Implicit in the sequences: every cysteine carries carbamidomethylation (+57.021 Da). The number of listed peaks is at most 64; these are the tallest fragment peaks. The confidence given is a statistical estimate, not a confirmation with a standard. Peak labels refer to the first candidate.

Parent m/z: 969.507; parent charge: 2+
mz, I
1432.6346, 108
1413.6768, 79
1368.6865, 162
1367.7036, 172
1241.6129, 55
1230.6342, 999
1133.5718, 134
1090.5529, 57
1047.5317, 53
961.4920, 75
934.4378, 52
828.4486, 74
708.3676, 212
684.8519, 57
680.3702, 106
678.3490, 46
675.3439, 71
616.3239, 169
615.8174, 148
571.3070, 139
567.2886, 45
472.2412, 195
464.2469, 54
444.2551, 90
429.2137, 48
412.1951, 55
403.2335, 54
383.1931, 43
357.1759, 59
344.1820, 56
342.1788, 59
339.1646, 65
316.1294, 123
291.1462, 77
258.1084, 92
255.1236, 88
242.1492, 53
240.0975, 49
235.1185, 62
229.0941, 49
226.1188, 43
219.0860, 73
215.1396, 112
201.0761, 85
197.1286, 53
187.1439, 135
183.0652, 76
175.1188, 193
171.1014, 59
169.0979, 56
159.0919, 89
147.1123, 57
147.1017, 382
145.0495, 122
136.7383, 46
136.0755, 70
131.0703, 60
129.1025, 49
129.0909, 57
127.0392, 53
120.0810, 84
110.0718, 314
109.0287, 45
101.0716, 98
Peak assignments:
175.1188: y1
403.2335: y3
1133.5718: y9
567.2886: y9^2
1230.6342: y10
615.8174: y10^2
1367.7036: y11
215.1396: b2
344.1820: b3
472.2412: b4
571.3070: b5
708.3676: b6
675.3439: y11-18^2
197.1286: b2-18
187.1439: a2
680.3702: a6
235.1185: internal HP
240.0975: internal EQ-18
258.1084: internal EQ
339.1646: internal EQV-18
357.1759: internal EQV
101.0716: Imm-Q
110.0718: Imm-H
136.0755: Imm-Y
616.3239: y10^2 iso1
Possible identities: {"TIEQVHPPELYVEVER": 0.99}
Intensity explained: 56%
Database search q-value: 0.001
Organism: Chlamydomonas reinhardtii
Measured neutral mass: 1936.999 Da

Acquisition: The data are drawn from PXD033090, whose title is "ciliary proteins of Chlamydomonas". The sample derives from Chlamydomonas reinhardtii. Sample details: strain: 21gr (CC-1690, mt+); genotype: wild type; material: cilia. Proteins were proteolysed with trypsin. Precursors were fragmented using HCD; instrument: Q Exactive HF.